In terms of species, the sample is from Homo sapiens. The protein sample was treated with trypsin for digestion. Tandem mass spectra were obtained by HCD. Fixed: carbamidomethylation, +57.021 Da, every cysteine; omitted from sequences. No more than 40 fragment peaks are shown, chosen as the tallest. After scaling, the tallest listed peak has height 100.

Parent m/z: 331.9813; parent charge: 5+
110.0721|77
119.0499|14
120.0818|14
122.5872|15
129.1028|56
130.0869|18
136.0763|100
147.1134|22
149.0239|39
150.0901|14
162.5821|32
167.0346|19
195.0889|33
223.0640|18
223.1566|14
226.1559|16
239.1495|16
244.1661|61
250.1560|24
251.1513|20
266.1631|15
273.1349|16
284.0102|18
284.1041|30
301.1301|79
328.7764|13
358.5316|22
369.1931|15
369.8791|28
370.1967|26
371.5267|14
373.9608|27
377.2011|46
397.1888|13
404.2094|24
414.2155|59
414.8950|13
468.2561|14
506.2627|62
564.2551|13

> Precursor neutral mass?
That works out to 1654.870 Da: (m/z − 1.00728) × 5.

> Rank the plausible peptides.
YHLLGHKPSQHNPK (near certain, 99%)

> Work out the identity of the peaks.
| m/z | ion |
|---|---|
| 136.0763 | Y immonium |
| 301.1301 | b2+ |
| 110.0721 | H immonium |
| 244.1661 | y2+ |
| 414.2155 | b3+ |
| 129.1028 | y1-H2O+ |
| 377.2011 | y10+++ |
| 195.0889 | int. GH |
| 404.2094 | y7++ |
| 147.1134 | y1+ |
| 251.1513 | int. HL |
| 130.0869 | y1-NH3+ |
| 273.1349 | a2+ |
| 226.1559 | y2-H2O+ |
| 266.1631 | int. HK |
| 122.5872 | y2++ |
| 223.1566 | int. HL-CO |
| 468.2561 | y8++ |
| 564.2551 | int. PSQHN |
| 414.8950 | y11+++ |

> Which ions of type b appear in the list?
b2 and b3.

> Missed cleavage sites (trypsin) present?
There are none.

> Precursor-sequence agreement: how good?
The m/z should be 331.9811 in theory, so the error is +0.5 ppm.

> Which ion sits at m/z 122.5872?
m/z 122.5872 is identified as y2++, representing the last 2 residues (PK), charge 2+.